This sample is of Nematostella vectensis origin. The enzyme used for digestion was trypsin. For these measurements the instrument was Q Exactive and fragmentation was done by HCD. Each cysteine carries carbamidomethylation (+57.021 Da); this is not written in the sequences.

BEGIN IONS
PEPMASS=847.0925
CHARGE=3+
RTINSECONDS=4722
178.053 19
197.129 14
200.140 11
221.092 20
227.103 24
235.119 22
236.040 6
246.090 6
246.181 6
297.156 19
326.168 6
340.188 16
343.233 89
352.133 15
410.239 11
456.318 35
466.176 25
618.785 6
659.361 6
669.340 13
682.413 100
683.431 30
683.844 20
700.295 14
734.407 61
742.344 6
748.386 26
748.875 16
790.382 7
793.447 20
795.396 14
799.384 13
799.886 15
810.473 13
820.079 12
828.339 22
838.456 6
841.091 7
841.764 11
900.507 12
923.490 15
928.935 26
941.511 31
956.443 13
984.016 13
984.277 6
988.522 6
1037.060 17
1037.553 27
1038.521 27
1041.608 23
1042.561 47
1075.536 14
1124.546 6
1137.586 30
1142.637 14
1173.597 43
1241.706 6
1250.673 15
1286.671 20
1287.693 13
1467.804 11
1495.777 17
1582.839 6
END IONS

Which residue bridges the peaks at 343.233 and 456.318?
Gap 113.085: leucine or isoleucine (L/I), residue mass 113.084.

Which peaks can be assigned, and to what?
{"221.092": "b2", "246.181": "y2", "297.156": "int. PAQ", "340.188": "int. PEL", "343.233": "y3", "352.133": "b3", "410.239": "int. PAQL", "456.318": "y4", "466.176": "b4", "659.361": "int. PHQKPA", "682.413": "y6", "700.295": "b6", "748.875": "b13++", "790.382": "b14-H2O++", "793.447": "y7-H2O", "799.384": "b14++", "799.886": "b14++ isotope", "828.339": "b7", "841.091": "parent-H2O+++", "956.443": "b8", "1037.553": "y18++", "1124.546": "b10", "1287.693": "y11"}

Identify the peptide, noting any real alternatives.
1. YGMNPHQKPAQLMTMEPELPVK (prob. 0.99)

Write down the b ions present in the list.
b2, b3, b4, b6, b7, b8, b10, b13 and b14.

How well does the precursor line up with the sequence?
m/z (calc) = 847.0884; error = +4.9 ppm.

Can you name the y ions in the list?
y2, y3, y4, y6, y11 and y18.